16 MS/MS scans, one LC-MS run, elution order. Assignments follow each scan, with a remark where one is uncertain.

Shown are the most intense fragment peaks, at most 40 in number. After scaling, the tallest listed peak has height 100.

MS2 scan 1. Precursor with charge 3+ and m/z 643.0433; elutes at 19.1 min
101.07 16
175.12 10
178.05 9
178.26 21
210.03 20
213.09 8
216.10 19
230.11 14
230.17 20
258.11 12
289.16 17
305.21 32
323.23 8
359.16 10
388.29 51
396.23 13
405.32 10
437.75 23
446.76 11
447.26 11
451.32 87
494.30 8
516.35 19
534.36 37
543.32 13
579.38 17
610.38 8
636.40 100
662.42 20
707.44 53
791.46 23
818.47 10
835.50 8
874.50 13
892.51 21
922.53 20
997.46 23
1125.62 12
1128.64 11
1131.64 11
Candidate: K[TMTpro]TQETLSQAGQK[TMTpro] (98%)
Mods: a TMTpro tag on K1 and a TMTpro tag on K12 | Molecular formula: C70[13C]14H145N19[15N]4O27 | Precursor mass error: +2.6 ppm | Measured neutral mass: 1926.108 Da
Matched peaks: 101.07 immonium Q | 216.10 internal SQ | 230.11 internal TQ | 258.11 internal QE | 305.21 whole tag | 359.16 internal TQE | 396.23 b4(2+) | 405.32 a1 | 437.75 b5-18(2+) | 446.76 b5(2+) | 447.26 b5(2+) 13C | 451.32 y1 | 494.30 b6-18(2+) | 516.35 b2-18 | 534.36 b2 | 579.38 y2 | 636.40 y3 | 662.42 b3 | 707.44 y4 | 791.46 b4 | 818.47 y5-17 | 835.50 y5 | 874.50 b5-18 | 892.51 b5 | 922.53 y6

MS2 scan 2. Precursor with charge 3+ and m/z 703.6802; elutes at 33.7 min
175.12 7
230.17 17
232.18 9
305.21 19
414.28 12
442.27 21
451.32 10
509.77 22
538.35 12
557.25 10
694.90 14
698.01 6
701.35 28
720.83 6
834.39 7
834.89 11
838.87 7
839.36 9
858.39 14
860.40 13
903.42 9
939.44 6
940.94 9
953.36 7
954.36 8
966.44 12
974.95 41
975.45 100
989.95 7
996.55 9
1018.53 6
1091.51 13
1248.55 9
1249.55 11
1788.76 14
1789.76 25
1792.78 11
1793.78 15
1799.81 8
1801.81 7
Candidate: [TMTpro]-HSGDFGADAQGAMSK[TMTpro] + a sodium ion in place of a proton (+21.982 Da) (site open) (40%)
Measured neutral mass: 2108.019 Da
Matched peaks: 305.21 whole tag | 414.28 a1 | 442.27 b1 | 451.32 y1 | 538.35 y2 | 557.25 b8(2+) | 698.01 p-17(3+) | 701.35 b4 | 720.83 b12(2+) | 834.39 y14(2+) | 834.89 y14(2+) 13C | 996.55 y7

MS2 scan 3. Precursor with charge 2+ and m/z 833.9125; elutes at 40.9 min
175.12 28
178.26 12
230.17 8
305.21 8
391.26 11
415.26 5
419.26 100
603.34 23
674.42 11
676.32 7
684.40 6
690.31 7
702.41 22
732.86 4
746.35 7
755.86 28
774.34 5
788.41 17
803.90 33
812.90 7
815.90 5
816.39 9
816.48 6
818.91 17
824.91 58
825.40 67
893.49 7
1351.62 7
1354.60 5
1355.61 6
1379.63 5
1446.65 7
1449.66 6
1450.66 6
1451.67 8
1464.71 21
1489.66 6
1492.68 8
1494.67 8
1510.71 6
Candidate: [TMTpro]-SC[Carbamidomethyl]AEFVSGSQLR and a sodium ion in place of a proton (+21.982 Da), position not fixed by the fragments (35%)
Measured neutral mass: 1665.810 Da
Matched peaks: 175.12 y1 | 305.21 whole tag | 746.35 a4 | 774.34 b4 | 824.91 p-18(2+) | 825.40 p-17(2+) | 893.49 y8 | 1351.62 a10 | 1379.63 b10 | 1464.71 a11 | 1492.68 b11

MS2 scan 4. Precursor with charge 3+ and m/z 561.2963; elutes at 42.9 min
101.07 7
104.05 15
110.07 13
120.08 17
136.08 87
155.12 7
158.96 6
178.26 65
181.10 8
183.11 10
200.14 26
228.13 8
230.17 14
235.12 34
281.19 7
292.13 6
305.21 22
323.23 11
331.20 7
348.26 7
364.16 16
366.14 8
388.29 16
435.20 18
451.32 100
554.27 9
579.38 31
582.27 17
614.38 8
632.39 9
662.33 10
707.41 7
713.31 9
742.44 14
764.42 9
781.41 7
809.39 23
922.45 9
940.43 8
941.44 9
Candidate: NIPHEAFMYQK[TMTpro] (99%)
Mods: a TMTpro tag on K11 | Molecular formula: C71[13C]7H117N17[15N]2O20S | Precursor mass error: +3.1 ppm | Measured neutral mass: 1680.867 Da
Matched peaks: 101.07 immonium Q | 104.05 immonium M | 110.07 immonium H | 120.08 immonium F | 136.08 immonium Y | 200.14 a2 | 228.13 b2 | 235.12 internal PH | 292.13 internal YQ | 305.21 whole tag | 364.16 internal PHE | 435.20 internal PHEA | 451.32 y1 | 579.38 y2 | 582.27 internal PHEAF | 662.33 b6 | 713.31 internal PHEAFM | 742.44 y3 | 809.39 b7 | 940.43 b8 | 941.44 b8 13C

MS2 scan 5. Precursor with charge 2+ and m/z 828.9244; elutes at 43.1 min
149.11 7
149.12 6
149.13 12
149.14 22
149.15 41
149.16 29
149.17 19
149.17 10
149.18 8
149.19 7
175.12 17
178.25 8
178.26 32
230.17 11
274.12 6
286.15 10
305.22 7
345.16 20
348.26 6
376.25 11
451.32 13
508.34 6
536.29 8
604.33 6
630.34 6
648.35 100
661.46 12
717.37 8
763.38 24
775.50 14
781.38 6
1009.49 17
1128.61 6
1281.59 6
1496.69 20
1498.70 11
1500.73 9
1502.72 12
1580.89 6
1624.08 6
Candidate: [TMTpro]-AC[Carbamidomethyl]TGSLN[Deamidated]MTLQR (99%)
Mods: a TMTpro tag on the N-terminus, carbamidomethylation on C2 and deamidation on N7 | Molecular formula: C61[13C]7H118N18[15N]2O23S2 | Precursor mass error: +2.8 ppm | Measured neutral mass: 1655.834 Da
Matched peaks: 175.12 y1 | 286.15 y2-17 | 305.22 whole tag | 348.26 a1 | 376.25 b1 | 536.29 b2 | 630.34 y5-18 | 648.35 y5 | 763.38 y6 | 781.38 b5 | 1009.49 b7 | 1281.59 y11

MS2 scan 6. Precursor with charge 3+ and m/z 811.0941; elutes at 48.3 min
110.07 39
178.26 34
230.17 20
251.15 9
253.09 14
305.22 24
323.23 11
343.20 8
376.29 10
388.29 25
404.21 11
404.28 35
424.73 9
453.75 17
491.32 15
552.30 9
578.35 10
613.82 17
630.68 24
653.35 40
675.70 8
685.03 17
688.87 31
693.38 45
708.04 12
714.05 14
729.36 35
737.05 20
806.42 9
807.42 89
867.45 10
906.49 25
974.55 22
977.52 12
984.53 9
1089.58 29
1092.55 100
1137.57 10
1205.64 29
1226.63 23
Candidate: [TMTpro]-VSSDNVADLHDK[TMTpro]YSSVS (99%)
Mods: a TMTpro tag on the N-terminus and a TMTpro tag on K12 | Molecular formula: C92[13C]14H169N23[15N]4O37 | Precursor mass error: +3.3 ppm | Measured neutral mass: 2430.260 Da
Matched peaks: 110.07 immonium H | 251.15 internal LH | 253.09 internal HD | 305.22 whole tag | 376.29 a1 | 404.28 b1 | 491.32 b2 | 578.35 b3 | 613.82 y8(2+) | 693.38 b4 | 729.36 b11(2+) | 807.42 b5 | 906.49 b6 | 974.55 y6 | 977.52 b7 | 1089.58 y7 | 1092.55 b8 | 1205.64 b9 | 1226.63 y8

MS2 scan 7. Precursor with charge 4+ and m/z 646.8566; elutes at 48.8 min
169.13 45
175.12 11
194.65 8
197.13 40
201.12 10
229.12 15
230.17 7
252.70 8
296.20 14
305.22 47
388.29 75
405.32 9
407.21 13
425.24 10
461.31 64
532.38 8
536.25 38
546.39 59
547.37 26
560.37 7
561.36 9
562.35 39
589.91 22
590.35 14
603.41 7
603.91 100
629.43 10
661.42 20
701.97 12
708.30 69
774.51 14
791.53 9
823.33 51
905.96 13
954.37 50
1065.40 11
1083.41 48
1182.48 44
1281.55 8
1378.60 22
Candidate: IK[TMTpro]VEK[TMTpro]PVVEMDGDEMTR (99%)
Mods: a TMTpro tag on K2 and a TMTpro tag on K5 | Molecular formula: C99[13C]14H192N24[15N]4O35S2 | Precursor mass error: +2.9 ppm | Measured neutral mass: 2583.397 Da
Matched peaks: 169.13 internal PV-28 | 175.12 y1 | 197.13 internal PV | 201.12 internal VE-28 | 229.12 internal VE | 296.20 internal PVV | 305.22 whole tag | 407.21 y3 | 425.24 internal PVVE | 532.38 internal K[TMTpro]V | 536.25 y4 | 546.39 b2 | 562.35 internal EK[TMTpro] | 603.91 b5(2+) | 629.43 internal K[TMTpro]PV | 661.42 internal K[TMTpro]VE | 701.97 b7(2+) | 708.30 y6 | 774.51 b4 | 823.33 y7 | 905.96 y13(2+) | 954.37 y8 | 1065.40 y9-18 | 1083.41 y9 | 1182.48 y10 | 1281.55 y11 | 1378.60 y12

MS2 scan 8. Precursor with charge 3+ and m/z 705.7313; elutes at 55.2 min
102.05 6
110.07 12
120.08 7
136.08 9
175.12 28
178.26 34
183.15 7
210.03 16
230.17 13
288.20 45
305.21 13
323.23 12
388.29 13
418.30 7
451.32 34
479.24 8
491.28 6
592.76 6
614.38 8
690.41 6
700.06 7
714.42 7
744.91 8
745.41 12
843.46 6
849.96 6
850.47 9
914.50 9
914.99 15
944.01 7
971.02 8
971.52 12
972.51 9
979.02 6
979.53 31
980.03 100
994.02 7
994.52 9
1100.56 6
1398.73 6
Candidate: [TMTpro]-LGSRPSIQEQ[Deamidated]SPLELR (95%); [TMTpro]-LGSRPSIQ[Deamidated]EQSPLELR (5%)
The site of the modification is ambiguous.
Mods: a TMTpro tag on the N-terminus and deamidation on Q10 | Molecular formula: C85[13C]7H156N24[15N]2O30 | Precursor mass error: +3.0 ppm | Measured neutral mass: 2114.172 Da
Matched peaks under the best match: 102.05 immonium E | 175.12 y1 | 288.20 y2 | 305.21 whole tag | 418.30 b1 | 700.06 p-17(3+) | 714.42 y6 | 744.91 b11(2+) | 745.41 b11(2+) 13C | 843.46 y7 | 849.96 b13(2+) | 850.47 b13(2+) 13C | 914.50 b14(2+) | 914.99 b14(2+) 13C | 971.02 b15(2+) | 971.52 b15(2+) 13C | 972.51 y8 | 1100.56 y9

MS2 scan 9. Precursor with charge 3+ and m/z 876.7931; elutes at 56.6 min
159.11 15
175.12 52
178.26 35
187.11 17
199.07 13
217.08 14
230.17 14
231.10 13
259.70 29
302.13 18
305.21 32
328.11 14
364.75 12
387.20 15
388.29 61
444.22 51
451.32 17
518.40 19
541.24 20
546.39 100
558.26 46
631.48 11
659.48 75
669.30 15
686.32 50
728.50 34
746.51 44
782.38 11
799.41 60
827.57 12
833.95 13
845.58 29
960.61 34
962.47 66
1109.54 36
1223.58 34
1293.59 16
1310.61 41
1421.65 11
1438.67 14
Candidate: K[TMTpro]LISVDTEQSNFYLQNGPDR (98%)
Mods: a TMTpro tag on K1 | Molecular formula: C109[13C]7H183N29[15N]2O38 | Precursor mass error: +2.2 ppm | Measured neutral mass: 2627.357 Da
Matched peaks: 159.11 internal SV-28 | 175.12 y1 | 187.11 internal SV | 199.07 internal DT-18 | 217.08 internal DT | 231.10 internal TE | 302.13 internal SVD | 305.21 whole tag | 364.75 b4-18(2+) | 387.20 y3 | 444.22 y4 | 518.40 a2 | 541.24 y5-17 | 546.39 b2 | 558.26 y5 | 631.48 a3 | 659.48 b3 | 669.30 y6-17 | 686.32 y6 | 728.50 b4-18 | 746.51 b4 | 782.38 y7-17 | 799.41 y7 | 827.57 b5-18 | 833.95 b12(2+) | 845.58 b5 | 960.61 b6 | 962.47 y8 | 1109.54 y9 | 1223.58 y10 | 1293.59 y11-17 | 1310.61 y11 | 1421.65 y12-17 | 1438.67 y12

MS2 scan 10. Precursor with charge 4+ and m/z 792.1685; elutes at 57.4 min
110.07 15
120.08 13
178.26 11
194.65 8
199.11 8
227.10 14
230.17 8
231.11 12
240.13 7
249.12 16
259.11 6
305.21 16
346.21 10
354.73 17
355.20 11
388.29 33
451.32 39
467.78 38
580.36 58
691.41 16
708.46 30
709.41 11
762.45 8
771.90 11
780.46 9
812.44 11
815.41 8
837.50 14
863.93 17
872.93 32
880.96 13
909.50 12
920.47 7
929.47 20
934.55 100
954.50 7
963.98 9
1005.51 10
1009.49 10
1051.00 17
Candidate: [TMTpro]-EMQK[TMTpro]PQWYRH[Oxidation]TFEEAEK[TMTpro] (20%); [TMTpro]-EM[Oxidation]QK[TMTpro]PQWYRHTFEEAEK[TMTpro] (10%)
The site of the modification is ambiguous.
Measured neutral mass: 3164.645 Da
Matched peaks under the best match: 110.07 immonium H | 120.08 immonium F | 305.21 whole tag | 451.32 y1 | 580.36 y2 | 815.41 y10(2+)

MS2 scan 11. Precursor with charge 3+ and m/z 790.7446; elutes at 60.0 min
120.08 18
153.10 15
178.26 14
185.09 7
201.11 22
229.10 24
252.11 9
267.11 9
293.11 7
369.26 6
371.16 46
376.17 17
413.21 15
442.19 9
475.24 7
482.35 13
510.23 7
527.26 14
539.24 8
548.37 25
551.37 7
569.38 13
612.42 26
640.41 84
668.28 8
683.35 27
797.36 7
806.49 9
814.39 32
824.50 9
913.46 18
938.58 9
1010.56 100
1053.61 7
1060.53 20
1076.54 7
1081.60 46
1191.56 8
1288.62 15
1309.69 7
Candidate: unknown
Measured neutral mass: 2369.212 Da

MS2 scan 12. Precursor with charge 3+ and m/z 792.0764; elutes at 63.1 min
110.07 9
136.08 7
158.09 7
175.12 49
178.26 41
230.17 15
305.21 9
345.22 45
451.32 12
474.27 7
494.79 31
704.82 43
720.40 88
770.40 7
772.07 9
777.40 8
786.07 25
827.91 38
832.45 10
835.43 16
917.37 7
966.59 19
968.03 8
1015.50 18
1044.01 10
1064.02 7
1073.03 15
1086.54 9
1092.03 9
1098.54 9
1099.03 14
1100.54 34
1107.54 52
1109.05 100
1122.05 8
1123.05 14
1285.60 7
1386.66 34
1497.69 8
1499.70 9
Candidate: [TMTpro]-NK[TMTpro]DTGTYEDFVEGLR + a sodium ion in place of a proton (+21.982 Da) (site open) (90%)
Measured neutral mass: 2373.207 Da
Matched peaks: 136.08 immonium Y | 158.09 y1-17 | 175.12 y1 | 305.21 whole tag | 345.22 y3 | 474.27 y4 | 494.79 b3(2+) | 720.40 y6 | 770.40 b8(2+) | 786.07 p-18(3+) | 827.91 b9(2+) | 835.43 y7 | 1015.50 b12(2+) | 1044.01 b13(2+) | 1285.60 y11 | 1386.66 y12

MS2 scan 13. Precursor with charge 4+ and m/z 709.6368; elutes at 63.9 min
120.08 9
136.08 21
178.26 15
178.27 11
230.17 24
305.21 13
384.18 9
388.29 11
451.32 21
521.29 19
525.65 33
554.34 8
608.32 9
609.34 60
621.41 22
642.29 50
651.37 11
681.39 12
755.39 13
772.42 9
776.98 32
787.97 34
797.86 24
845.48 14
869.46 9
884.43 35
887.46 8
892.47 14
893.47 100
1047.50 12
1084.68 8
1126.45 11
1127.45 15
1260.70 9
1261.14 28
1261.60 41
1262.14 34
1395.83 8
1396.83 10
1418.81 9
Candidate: [TMTpro]-TDSFEYVDPVDGTVTK[TMTpro]K[TMTpro] with a sodium ion in place of a proton (+21.982 Da); the site is not settled (90%)
Measured neutral mass: 2834.518 Da
Matched peaks: 120.08 immonium F | 136.08 immonium Y | 305.21 whole tag | 451.32 y1 | 521.29 b2 | 525.65 y9(3+) | 608.32 b3 | 621.41 y6(2+) | 651.37 y12(3+) | 755.39 b4 | 772.42 y15(3+) | 787.97 y9(2+) | 845.48 y10(2+) | 884.43 b5 | 1047.50 b6

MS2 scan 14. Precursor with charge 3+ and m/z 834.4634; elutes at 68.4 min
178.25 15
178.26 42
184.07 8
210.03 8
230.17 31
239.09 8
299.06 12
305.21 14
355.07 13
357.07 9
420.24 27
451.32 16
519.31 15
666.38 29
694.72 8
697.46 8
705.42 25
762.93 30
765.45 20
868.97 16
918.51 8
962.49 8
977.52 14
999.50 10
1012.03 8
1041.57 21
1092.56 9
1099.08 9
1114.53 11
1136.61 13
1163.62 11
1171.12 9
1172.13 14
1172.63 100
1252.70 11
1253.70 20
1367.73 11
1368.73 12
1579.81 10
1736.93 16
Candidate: [TMTpro]-DVFVPDDK[TMTpro]EEFVK[TMTpro] plus a sodium ion in place of a proton (+21.982 Da), site not determined (90%)
Measured neutral mass: 2500.368 Da
Matched peaks: 305.21 whole tag | 420.24 b1 | 451.32 y1 | 519.31 b2 | 666.38 b3 | 694.72 y12(3+) | 697.46 y3 | 705.42 y6(2+) | 762.93 b8(2+) | 765.45 b4 | 868.97 y9(2+) | 918.51 y10(2+) | 977.52 b6 | 1041.57 y12(2+) | 1092.56 b7 | 1736.93 y9

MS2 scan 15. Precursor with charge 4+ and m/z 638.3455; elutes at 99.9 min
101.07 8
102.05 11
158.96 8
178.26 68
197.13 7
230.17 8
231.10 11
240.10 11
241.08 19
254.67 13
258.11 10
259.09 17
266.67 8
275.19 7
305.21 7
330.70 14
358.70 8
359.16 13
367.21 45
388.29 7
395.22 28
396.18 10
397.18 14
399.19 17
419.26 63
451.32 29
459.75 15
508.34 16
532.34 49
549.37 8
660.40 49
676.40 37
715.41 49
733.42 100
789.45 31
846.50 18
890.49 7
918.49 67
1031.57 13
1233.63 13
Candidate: [TMTpro]-NLQEEISDLTEQLGE[Dehydrated]GGK[TMTpro] (85%)
Mods: a TMTpro tag on the N-terminus, dehydration on E15 and a TMTpro tag on K18 | Molecular formula: C97[13C]14H182N24[15N]4O39 | Precursor mass error: +2.3 ppm | Measured neutral mass: 2549.353 Da
Matched peaks: 101.07 immonium Q | 102.05 immonium E | 231.10 internal TE | 240.10 internal QE-18 | 241.08 internal EE-18 | 254.67 y2(2+) | 258.11 internal QE | 259.09 internal EE | 305.21 whole tag | 358.70 y5-17(2+) | 359.16 internal TEQ | 367.21 y5(2+) | 419.26 b1 | 451.32 y1 | 508.34 y2 | 532.34 b2 | 660.40 b3 | 676.40 y4 | 715.41 y5-18 | 733.42 y5 | 789.45 b4 | 846.50 y6 | 890.49 a5 | 918.49 b5 | 1031.57 b6 | 1233.63 b8

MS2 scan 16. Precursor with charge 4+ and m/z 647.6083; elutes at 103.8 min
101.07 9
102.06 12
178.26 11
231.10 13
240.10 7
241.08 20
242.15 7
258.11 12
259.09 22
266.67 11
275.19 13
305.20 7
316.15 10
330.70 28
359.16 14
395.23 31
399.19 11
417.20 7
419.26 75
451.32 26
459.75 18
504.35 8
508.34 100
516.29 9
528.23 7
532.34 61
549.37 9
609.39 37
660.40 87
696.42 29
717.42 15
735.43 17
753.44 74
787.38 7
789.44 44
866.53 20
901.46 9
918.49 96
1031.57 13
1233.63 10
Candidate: [TMTpro]-NLQEEISDLTDQVSLSGK[TMTpro] picked at isotope +3 (99%)
Mods: a TMTpro tag on the N-terminus and a TMTpro tag on K18 | Molecular formula: C98[13C]14H188N24[15N]4O40 | Measured neutral mass: 2586.404 Da (M+3 peak)
Matched peaks: 101.07 immonium Q | 102.06 immonium E | 231.10 internal EE-28 | 240.10 internal QE-18 | 241.08 internal EE-18 | 242.15 internal LQ | 258.11 internal QE | 259.09 internal EE | 316.15 internal ISD | 417.20 internal SDLT | 419.26 b1 | 451.32 y1 | 504.35 a2 | 508.34 y2 | 532.34 b2 | 660.40 b3 | 789.44 b4 | 901.46 b5-17 | 918.49 b5 | 1031.57 b6 | 1233.63 b8

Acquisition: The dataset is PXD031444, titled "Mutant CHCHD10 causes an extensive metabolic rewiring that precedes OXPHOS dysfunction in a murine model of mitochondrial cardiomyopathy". This one is from Mus musculus. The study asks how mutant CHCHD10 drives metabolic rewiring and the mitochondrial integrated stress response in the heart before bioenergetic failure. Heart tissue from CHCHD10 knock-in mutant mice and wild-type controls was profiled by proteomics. Experimental condition: material: heart. Digestion of the proteins employed trypsin. The fragmentation method was HCD, and the measurements were made on Orbitrap Fusion Lumos.